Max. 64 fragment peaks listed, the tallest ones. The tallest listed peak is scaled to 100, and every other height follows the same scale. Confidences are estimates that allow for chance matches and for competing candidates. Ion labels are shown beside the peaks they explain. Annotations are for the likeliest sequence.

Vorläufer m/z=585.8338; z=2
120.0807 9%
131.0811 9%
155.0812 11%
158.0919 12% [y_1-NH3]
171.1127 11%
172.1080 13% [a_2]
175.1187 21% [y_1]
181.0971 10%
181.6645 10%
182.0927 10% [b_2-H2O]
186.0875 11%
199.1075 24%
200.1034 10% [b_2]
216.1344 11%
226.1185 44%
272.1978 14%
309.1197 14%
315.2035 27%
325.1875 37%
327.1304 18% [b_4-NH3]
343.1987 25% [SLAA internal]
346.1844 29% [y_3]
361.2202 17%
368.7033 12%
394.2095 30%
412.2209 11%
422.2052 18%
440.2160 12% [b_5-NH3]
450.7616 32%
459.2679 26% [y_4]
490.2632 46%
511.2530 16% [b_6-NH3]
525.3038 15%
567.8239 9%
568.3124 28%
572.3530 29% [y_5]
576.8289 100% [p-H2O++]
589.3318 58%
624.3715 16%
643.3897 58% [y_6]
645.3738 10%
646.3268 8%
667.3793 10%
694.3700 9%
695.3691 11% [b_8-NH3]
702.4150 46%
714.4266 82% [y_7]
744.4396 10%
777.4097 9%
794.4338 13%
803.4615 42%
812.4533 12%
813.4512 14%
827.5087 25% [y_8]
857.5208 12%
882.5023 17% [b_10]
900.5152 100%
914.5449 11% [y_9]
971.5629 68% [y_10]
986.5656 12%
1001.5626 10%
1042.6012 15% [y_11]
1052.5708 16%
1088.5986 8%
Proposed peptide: QAGSLAALIGNR
Assignment confidence: 0.99
PTMs: none; Molecular formula: C49H87N17O16; Monoisotopic mass: 1169.6517 Da; Share of listed intensity explained: 41%; Backbone bonds with an ion: 11 of 11; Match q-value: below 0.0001; Protein: Uncharacterized protein Rv0940c (Rv0940c, P9WKP1); Species: Mycobacterium tuberculosis
Looks chimeric with: NAELVHIFTK (2+), giving b_2 186.0875, y_5 645.3738, y_6 744.4396, y_7 857.5208, y_8 986.5656

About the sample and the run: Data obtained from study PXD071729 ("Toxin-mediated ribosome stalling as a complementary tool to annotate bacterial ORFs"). Biological source: Mycobacterium tuberculosis H37Rv. The protease here was trypsin. Instrument = Orbitrap Eclipse.